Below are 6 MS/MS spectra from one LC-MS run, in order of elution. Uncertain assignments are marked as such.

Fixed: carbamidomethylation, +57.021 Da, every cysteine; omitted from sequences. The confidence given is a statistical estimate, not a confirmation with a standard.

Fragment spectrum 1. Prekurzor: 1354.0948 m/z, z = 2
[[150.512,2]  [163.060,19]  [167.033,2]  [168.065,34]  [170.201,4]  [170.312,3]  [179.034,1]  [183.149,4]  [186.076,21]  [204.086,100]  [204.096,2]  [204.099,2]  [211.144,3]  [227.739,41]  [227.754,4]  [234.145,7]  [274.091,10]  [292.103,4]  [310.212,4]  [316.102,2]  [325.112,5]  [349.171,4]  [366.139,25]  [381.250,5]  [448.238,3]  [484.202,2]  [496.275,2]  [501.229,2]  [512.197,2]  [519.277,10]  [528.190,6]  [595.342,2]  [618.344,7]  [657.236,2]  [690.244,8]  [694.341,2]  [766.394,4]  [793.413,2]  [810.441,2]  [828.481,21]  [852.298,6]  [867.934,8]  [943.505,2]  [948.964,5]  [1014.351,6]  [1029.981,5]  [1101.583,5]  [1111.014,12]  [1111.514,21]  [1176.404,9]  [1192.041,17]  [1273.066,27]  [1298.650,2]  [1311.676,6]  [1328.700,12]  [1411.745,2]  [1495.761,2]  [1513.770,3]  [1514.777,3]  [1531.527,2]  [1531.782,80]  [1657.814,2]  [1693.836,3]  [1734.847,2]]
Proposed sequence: LNGTDPIVAVDSK with an N-glycan of about 1378 Da, composition not settled
Certainty: strong
Could also be: none
Peak labels:
[[150.512,2] [none]  [163.060,19] [none]  [167.033,2] [none]  [168.065,34] [HexNAc-2H2O oxonium]  [170.201,4] [none]  [170.312,3] [none]  [179.034,1] [none]  [183.149,4] [internal-PI-CO]  [186.076,21] [HexNAc-H2O oxonium]  [204.086,100] [HexNAc oxonium]  [204.096,2] [none]  [204.099,2] [none]  [211.144,3] [internal-PI]  [227.739,41] [none]  [227.754,4] [none]  [234.145,7] [y2]  [274.091,10] [none]  [292.103,4] [none]  [310.212,4] [internal-PIV]  [316.102,2] [none]  [325.112,5] [none]  [349.171,4] [y3]  [366.139,25] [HexHexNAc oxonium]  [381.250,5] [internal-PIVA]  [448.238,3] [y4]  [484.202,2] [b5-NH3]  [496.275,2] [none]  [501.229,2] [b5]  [512.197,2] [none]  [519.277,10] [y5]  [528.190,6] [Hex2HexNAc oxonium]  [595.342,2] [internal-PIVAVD]  [618.344,7] [y6]  [657.236,2] [none]  [690.244,8] [none]  [694.341,2] [b7-NH3]  [766.394,4] [Y1++]  [793.413,2] [b8-NH3]  [810.441,2] [b8]  [828.481,21] [y8]  [852.298,6] [none]  [867.934,8] [Y2++]  [943.505,2] [y9]  [948.964,5] [Y3++]  [1014.351,6] [none]  [1029.981,5] [Y4++]  [1101.583,5] [y11]  [1111.014,12] [Y5++]  [1111.514,21] [Y5++ iso1]  [1176.404,9] [none]  [1192.041,17] [none]  [1273.066,27] [none]  [1298.650,2] [none]  [1311.676,6] [none]  [1328.700,12] [Y0]  [1411.745,2] [none]  [1495.761,2] [none]  [1513.770,3] [none]  [1514.777,3] [none]  [1531.527,2] [none]  [1531.782,80] [Y1]  [1657.814,2] [none]  [1693.836,3] [none]  [1734.847,2] [Y2]]

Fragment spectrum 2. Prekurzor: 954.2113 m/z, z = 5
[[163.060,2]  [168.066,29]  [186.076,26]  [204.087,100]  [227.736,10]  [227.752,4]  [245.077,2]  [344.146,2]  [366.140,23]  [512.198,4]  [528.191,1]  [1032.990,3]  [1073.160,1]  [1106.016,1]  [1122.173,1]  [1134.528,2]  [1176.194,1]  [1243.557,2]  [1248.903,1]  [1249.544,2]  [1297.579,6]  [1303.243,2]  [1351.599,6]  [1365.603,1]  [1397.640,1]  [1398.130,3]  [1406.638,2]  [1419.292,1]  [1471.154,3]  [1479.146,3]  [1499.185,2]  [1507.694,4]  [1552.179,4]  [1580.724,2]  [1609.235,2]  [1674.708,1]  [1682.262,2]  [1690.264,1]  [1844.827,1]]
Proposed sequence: no peptide assigned

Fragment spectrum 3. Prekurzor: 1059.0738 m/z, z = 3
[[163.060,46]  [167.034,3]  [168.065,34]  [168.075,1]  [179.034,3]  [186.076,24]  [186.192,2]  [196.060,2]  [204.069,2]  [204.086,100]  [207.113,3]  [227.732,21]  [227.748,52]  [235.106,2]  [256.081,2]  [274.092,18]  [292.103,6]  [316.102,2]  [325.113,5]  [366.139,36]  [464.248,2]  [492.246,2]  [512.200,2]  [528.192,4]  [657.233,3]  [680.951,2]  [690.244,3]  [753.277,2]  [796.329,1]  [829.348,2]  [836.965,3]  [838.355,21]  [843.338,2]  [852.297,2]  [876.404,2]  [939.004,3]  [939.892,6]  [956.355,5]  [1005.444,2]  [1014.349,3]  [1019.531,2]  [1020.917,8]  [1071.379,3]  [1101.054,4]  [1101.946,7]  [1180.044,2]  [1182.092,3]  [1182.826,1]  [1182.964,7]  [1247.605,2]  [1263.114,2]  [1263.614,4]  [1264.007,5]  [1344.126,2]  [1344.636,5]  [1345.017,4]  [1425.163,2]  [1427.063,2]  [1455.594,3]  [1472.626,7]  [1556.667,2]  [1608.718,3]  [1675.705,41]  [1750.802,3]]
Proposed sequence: SFSGLLDCGNCSR with an N-glycan of about 1703 Da, composition not settled
Certainty: strong
Could also be: none
Peak labels:
[[163.060,46] [none]  [167.034,3] [none]  [168.065,34] [HexNAc-2H2O oxonium]  [168.075,1] [none]  [179.034,3] [none]  [186.076,24] [HexNAc-H2O oxonium]  [186.192,2] [none]  [196.060,2] [none]  [204.069,2] [none]  [204.086,100] [HexNAc oxonium]  [207.113,3] [a2]  [227.732,21] [none]  [227.748,52] [none]  [235.106,2] [b2]  [256.081,2] [none]  [274.092,18] [none]  [292.103,6] [none]  [316.102,2] [none]  [325.113,5] [none]  [366.139,36] [HexHexNAc oxonium]  [464.248,2] [a5]  [492.246,2] [b5]  [512.200,2] [none]  [528.192,4] [Hex2HexNAc oxonium]  [657.233,3] [none]  [680.951,2] [Y3+++]  [690.244,3] [none]  [753.277,2] [y6]  [796.329,1] [none]  [829.348,2] [none]  [836.965,3] [none]  [838.355,21] [Y1++]  [843.338,2] [none]  [852.297,2] [none]  [876.404,2] [none]  [939.004,3] [none]  [939.892,6] [Y2++]  [956.355,5] [none]  [1005.444,2] [none]  [1014.349,3] [none]  [1019.531,2] [none]  [1020.917,8] [Y3++]  [1071.379,3] [none]  [1101.054,4] [none]  [1101.946,7] [Y4++]  [1180.044,2] [none]  [1182.092,3] [none]  [1182.826,1] [none]  [1182.964,7] [Y5++]  [1247.605,2] [none]  [1263.114,2] [none]  [1263.614,4] [none]  [1264.007,5] [none]  [1344.126,2] [none]  [1344.636,5] [none]  [1345.017,4] [none]  [1425.163,2] [none]  [1427.063,2] [none]  [1455.594,3] [none]  [1472.626,7] [Y0]  [1556.667,2] [none]  [1608.718,3] [none]  [1675.705,41] [Y1]  [1750.802,3] [none]]

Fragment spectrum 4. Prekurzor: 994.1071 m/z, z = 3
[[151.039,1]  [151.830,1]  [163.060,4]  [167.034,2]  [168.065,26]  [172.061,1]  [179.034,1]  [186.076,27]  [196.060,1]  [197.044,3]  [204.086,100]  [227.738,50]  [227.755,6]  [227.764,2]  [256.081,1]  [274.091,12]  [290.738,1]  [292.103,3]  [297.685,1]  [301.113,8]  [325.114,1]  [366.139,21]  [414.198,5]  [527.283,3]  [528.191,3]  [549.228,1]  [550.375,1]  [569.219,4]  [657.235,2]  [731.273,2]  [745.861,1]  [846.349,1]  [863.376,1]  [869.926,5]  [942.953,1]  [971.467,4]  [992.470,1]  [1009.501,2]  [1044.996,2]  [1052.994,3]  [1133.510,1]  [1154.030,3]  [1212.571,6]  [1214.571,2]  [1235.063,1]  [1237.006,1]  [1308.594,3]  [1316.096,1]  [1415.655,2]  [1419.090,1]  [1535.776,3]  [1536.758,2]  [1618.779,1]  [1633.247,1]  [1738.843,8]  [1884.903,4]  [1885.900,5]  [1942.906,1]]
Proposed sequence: DGQLLPSSNYSNIK carrying about 1445 Da of N-glycan of unsettled composition
Certainty: strong
Could also be: none
Peak labels:
[[151.039,1] [none]  [151.830,1] [none]  [163.060,4] [none]  [167.034,2] [none]  [168.065,26] [HexNAc-2H2O oxonium]  [172.061,1] [none]  [179.034,1] [none]  [186.076,27] [HexNAc-H2O oxonium]  [196.060,1] [none]  [197.044,3] [none]  [204.086,100] [HexNAc oxonium]  [227.738,50] [none]  [227.755,6] [none]  [227.764,2] [none]  [256.081,1] [none]  [274.091,12] [none]  [290.738,1] [none]  [292.103,3] [none]  [297.685,1] [none]  [301.113,8] [b3]  [325.114,1] [none]  [366.139,21] [HexHexNAc oxonium]  [414.198,5] [b4]  [527.283,3] [b5]  [528.191,3] [Hex2HexNAc oxonium]  [549.228,1] [internal-PSSNY]  [550.375,1] [none]  [569.219,4] [none]  [657.235,2] [none]  [731.273,2] [none]  [745.861,1] [none]  [846.349,1] [none]  [863.376,1] [none]  [869.926,5] [Y1++]  [942.953,1] [Y1+Fuc++]  [971.467,4] [Y2++]  [992.470,1] [y9-NH3]  [1009.501,2] [y9]  [1044.996,2] [none]  [1052.994,3] [none]  [1133.510,1] [Y4++]  [1154.030,3] [none]  [1212.571,6] [none]  [1214.571,2] [Y5++]  [1235.063,1] [none]  [1237.006,1] [none]  [1308.594,3] [none]  [1316.096,1] [none]  [1415.655,2] [none]  [1419.090,1] [none]  [1535.776,3] [Y0]  [1536.758,2] [none]  [1618.779,1] [none]  [1633.247,1] [none]  [1738.843,8] [Y1]  [1884.903,4] [Y1+Fuc]  [1885.900,5] [Y1+Fuc iso1]  [1942.906,1] [none]]

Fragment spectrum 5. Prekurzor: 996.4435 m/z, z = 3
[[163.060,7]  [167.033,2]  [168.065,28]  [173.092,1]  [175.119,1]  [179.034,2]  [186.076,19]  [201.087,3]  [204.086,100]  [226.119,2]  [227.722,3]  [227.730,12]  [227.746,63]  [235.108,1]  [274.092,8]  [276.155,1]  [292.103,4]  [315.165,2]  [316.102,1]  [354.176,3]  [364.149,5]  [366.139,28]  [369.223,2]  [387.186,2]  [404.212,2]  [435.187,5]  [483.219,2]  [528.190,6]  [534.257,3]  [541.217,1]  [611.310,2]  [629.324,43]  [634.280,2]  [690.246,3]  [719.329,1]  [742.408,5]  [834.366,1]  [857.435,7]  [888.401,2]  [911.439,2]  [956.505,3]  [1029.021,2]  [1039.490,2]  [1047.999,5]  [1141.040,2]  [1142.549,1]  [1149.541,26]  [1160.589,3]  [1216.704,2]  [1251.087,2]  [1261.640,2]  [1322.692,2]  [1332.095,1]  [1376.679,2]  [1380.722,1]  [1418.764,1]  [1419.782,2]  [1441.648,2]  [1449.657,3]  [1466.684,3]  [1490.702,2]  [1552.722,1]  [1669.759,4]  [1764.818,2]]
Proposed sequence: AEYAVANDTGFVDIPQQEK, glycosylated (about 892 Da of glycan, composition uncertain)
Certainty: strong
Could also be: none
Peak labels:
[[163.060,7] [none]  [167.033,2] [none]  [168.065,28] [HexNAc-2H2O oxonium]  [173.092,1] [a2]  [175.119,1] [none]  [179.034,2] [none]  [186.076,19] [HexNAc-H2O oxonium]  [201.087,3] [b2]  [204.086,100] [HexNAc oxonium]  [226.119,2] [internal-PQ]  [227.722,3] [none]  [227.730,12] [none]  [227.746,63] [none]  [235.108,1] [internal-YA]  [274.092,8] [none]  [276.155,1] [y2]  [292.103,4] [none]  [315.165,2] [y5++]  [316.102,1] [none]  [354.176,3] [internal-PQQ]  [364.149,5] [b3]  [366.139,28] [HexHexNAc oxonium]  [369.223,2] [none]  [387.186,2] [y3-NH3]  [404.212,2] [y3]  [435.187,5] [b4]  [483.219,2] [internal-PQQE]  [528.190,6] [Hex2HexNAc oxonium]  [534.257,3] [b5]  [541.217,1] [none]  [611.310,2] [y5-H2O]  [629.324,43] [y5]  [634.280,2] [none]  [690.246,3] [none]  [719.329,1] [b7]  [742.408,5] [y6]  [834.366,1] [b8]  [857.435,7] [y7]  [888.401,2] [Y3+++]  [911.439,2] [none]  [956.505,3] [y8]  [1029.021,2] [none]  [1039.490,2] [none]  [1047.999,5] [Y0++]  [1141.040,2] [none]  [1142.549,1] [none]  [1149.541,26] [Y1++]  [1160.589,3] [y10]  [1216.704,2] [none]  [1251.087,2] [Y2++]  [1261.640,2] [y11]  [1322.692,2] [none]  [1332.095,1] [Y3++]  [1376.679,2] [y12]  [1380.722,1] [none]  [1418.764,1] [none]  [1419.782,2] [none]  [1441.648,2] [none]  [1449.657,3] [b14-NH3]  [1466.684,3] [b14]  [1490.702,2] [y13]  [1552.722,1] [none]  [1669.759,4] [none]  [1764.818,2] [none]]

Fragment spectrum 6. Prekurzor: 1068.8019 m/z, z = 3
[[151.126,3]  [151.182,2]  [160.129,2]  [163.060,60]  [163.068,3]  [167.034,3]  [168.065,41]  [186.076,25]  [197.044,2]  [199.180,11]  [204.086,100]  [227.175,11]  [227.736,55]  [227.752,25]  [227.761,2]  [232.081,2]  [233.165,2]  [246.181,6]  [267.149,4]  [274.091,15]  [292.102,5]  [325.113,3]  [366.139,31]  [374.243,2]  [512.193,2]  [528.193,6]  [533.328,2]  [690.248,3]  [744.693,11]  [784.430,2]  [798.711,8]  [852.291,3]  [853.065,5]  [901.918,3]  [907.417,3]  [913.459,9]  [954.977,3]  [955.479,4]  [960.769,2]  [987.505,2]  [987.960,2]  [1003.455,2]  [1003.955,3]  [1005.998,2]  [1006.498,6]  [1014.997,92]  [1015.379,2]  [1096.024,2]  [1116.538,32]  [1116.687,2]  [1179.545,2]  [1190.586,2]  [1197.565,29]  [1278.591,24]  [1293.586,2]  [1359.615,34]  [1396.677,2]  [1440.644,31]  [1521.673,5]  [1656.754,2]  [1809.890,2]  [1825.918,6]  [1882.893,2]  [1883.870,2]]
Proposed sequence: LLFFDNYEHNTSVVK with an N-glycan of about 1378 Da, composition not settled
Certainty: strong
Could also be: none
Peak labels:
[[151.126,3] [none]  [151.182,2] [none]  [160.129,2] [none]  [163.060,60] [none]  [163.068,3] [none]  [167.034,3] [none]  [168.065,41] [HexNAc-2H2O oxonium]  [186.076,25] [HexNAc-H2O oxonium]  [197.044,2] [none]  [199.180,11] [a2]  [204.086,100] [HexNAc oxonium]  [227.175,11] [b2]  [227.736,55] [none]  [227.752,25] [none]  [227.761,2] [none]  [232.081,2] [none]  [233.165,2] [none]  [246.181,6] [y2]  [267.149,4] [none]  [274.091,15] [none]  [292.102,5] [none]  [325.113,3] [none]  [366.139,31] [HexHexNAc oxonium]  [374.243,2] [b3]  [512.193,2] [none]  [528.193,6] [Hex2HexNAc oxonium]  [533.328,2] [y5]  [690.248,3] [none]  [744.693,11] [Y2+++]  [784.430,2] [y7]  [798.711,8] [Y3+++]  [852.291,3] [none]  [853.065,5] [none]  [901.918,3] [none]  [907.417,3] [none]  [913.459,9] [none]  [954.977,3] [none]  [955.479,4] [none]  [960.769,2] [none]  [987.505,2] [none]  [987.960,2] [none]  [1003.455,2] [none]  [1003.955,3] [none]  [1005.998,2] [none]  [1006.498,6] [none]  [1014.997,92] [Y1++]  [1015.379,2] [none]  [1096.024,2] [none]  [1116.538,32] [Y2++]  [1116.687,2] [none]  [1179.545,2] [b9]  [1190.586,2] [y10]  [1197.565,29] [Y3++]  [1278.591,24] [Y4++]  [1293.586,2] [b10]  [1359.615,34] [Y5++]  [1396.677,2] [none]  [1440.644,31] [none]  [1521.673,5] [none]  [1656.754,2] [none]  [1809.890,2] [none]  [1825.918,6] [Y0]  [1882.893,2] [none]  [1883.870,2] [none]]

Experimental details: Protease used: trypsin. The method of fragmentation was HCD.